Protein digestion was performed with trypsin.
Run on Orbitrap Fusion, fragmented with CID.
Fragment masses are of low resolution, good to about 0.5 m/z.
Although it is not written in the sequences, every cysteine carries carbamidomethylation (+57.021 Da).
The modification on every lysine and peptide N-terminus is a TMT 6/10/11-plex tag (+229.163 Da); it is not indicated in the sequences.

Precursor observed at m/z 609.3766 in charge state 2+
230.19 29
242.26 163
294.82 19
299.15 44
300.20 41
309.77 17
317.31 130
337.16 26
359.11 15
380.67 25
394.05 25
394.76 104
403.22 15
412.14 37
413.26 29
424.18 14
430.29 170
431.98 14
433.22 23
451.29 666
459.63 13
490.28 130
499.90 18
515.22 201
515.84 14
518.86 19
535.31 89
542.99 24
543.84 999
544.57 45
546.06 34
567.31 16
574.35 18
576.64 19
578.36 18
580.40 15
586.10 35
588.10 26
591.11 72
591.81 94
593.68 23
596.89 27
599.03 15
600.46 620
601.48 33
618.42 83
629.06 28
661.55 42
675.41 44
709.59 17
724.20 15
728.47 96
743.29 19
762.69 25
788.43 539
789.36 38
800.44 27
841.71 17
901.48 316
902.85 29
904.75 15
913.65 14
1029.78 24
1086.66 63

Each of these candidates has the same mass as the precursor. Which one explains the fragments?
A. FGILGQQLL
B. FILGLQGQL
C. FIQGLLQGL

Answer: C

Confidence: 99%
Peak labels: 317.31 is y3; 430.29 is y4; 728.47 is y7; 490.28 is b2; 618.42 is b3; 675.41 is b4; 788.43 is b5; 901.48 is b6; 1029.78 is b7; 1086.66 is b8; 299.15 is y3-H2O; 789.36 is b5 13C